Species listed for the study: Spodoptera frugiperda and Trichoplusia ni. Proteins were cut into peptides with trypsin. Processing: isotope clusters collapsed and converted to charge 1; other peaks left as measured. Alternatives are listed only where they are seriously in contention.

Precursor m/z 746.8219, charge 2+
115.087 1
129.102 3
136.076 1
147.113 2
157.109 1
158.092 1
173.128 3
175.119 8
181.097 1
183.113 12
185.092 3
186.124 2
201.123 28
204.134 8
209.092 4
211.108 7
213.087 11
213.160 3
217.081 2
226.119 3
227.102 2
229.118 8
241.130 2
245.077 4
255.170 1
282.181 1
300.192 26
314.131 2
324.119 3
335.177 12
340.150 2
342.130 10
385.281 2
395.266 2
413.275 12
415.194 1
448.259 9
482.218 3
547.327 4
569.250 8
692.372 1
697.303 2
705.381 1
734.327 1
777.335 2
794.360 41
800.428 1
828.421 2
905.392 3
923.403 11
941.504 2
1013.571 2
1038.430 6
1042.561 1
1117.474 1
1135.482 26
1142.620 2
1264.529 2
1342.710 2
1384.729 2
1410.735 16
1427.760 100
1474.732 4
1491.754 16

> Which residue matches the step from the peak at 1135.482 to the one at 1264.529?
A residue mass of 129.043, that of glutamate (E), matches the observed gap of 129.047.

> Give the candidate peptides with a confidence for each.
EVEPDEPQSFC[Carbamidomethyl]R
Assignment confidence: 99%
Competing matches: nothing close

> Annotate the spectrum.
mz,ion
157.109,y(1)-H2O
158.092,y(1)-NH3
175.119,y(1)
201.123,a(2)
211.108,b(2)-H2O
229.118,b(2)
324.119,internal EPD-H2O
340.150,b(3)-H2O
342.130,internal EPD
482.218,y(3)
569.250,y(4)
697.303,y(5)
777.335,y(6)-NH3
794.360,y(6)
905.392,y(7)-H2O
923.403,y(7)
1038.430,y(8)
1117.474,y(9)-H2O
1135.482,y(9)
1264.529,y(10)

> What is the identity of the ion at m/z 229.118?
m/z 229.118 is b(2): the first 2 residues (EV), charge 1+.

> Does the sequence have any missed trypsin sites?
No.

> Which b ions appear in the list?
b2.

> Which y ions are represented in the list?
y1, y3, y4, y5, y6, y7, y8, y9 and y10.